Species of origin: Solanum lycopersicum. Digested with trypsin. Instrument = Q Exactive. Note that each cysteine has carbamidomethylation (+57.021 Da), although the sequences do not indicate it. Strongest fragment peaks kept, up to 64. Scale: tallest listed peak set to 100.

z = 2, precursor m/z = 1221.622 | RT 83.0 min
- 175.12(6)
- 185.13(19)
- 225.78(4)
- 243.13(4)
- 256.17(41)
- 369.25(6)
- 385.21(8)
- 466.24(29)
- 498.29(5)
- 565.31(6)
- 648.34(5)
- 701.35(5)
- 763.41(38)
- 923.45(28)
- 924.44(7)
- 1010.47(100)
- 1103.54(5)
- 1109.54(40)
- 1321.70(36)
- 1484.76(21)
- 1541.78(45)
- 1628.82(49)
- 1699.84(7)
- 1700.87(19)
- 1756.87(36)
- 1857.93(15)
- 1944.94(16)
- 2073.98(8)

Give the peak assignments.
175.12,y1 +R
466.24,y4 +GSF
565.31,y5 +V
763.41,y7 +PT
1010.47,y9 +SC
1109.54,y10 +V
1321.70,y12 +VL
1484.76,y13 +Y
1541.78,y14 +G
1628.82,y15 +S
1699.84,y16 +A
1756.87,y17 +G
1857.93,y18 +T
1944.94,y19 +S
2073.98,y20 +E
185.13,b2 +LA
256.17,b3 +A
369.25,b4 +L
498.29,b5 +E
1103.54,b12-H2O
243.13,internal LE
385.21,internal AALE

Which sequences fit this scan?
LAALESTGASGYVLVSCPTVGSFR, probability 99%

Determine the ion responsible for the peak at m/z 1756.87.
The signal at m/z 1756.87 corresponds to y17, namely the last 17 residues (GASGYVLVSCPTVGSFR), charge 1+.